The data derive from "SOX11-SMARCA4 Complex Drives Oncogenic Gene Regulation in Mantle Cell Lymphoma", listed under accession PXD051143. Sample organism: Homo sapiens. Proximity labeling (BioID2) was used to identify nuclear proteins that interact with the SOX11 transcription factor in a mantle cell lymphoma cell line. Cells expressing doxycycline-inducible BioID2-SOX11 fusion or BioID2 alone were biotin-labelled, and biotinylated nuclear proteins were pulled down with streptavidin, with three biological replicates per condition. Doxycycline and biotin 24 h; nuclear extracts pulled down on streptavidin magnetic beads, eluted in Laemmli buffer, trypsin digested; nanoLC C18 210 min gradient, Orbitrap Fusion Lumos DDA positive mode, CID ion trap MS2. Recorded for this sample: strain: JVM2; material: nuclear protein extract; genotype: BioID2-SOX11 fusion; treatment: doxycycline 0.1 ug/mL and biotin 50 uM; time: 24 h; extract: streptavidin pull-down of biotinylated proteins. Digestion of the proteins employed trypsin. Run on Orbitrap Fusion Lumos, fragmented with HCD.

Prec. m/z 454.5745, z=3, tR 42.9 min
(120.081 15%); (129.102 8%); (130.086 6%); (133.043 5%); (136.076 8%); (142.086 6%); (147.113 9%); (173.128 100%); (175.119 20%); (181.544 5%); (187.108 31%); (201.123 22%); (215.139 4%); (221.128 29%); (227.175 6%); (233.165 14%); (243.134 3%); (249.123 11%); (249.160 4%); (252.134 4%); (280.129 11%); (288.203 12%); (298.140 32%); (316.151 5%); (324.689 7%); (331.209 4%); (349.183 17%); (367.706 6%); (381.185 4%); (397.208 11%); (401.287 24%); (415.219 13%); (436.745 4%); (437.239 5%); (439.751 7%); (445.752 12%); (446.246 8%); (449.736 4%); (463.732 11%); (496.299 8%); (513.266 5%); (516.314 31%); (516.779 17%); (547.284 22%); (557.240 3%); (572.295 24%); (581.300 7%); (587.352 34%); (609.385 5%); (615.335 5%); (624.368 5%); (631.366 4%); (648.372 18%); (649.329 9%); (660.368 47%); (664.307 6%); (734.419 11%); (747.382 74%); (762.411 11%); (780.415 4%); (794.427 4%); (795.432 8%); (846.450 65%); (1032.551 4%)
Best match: SLEK[Carboxymethyl]VC[Carbamidomethyl]ADLIR
Assignment confidence: favoured, 75%
Other possibilities: none
Precursor neutral mass: 1360.702 Da
Peak labels: immonium C(cam) = 133.04, a2+ = 173.13, y1+ = 175.12, b2+ = 201.12, int. LE-CO = 215.14, int. LI = 227.18, int. LE = 243.13, y2+ = 288.20, int. EK[Carboxymethyl]-H2O = 298.14, int. EK[Carboxymethyl] = 316.15, y3+ = 401.29, y7-NH3++ = 415.22, y4+ = 516.31, y8++ = 516.78, y9-H2O++ = 572.30, y9++ = 581.30, y5+ = 587.35, b5+ = 615.34, y6+ = 747.38, y7+ = 846.45, y8+ = 1032.55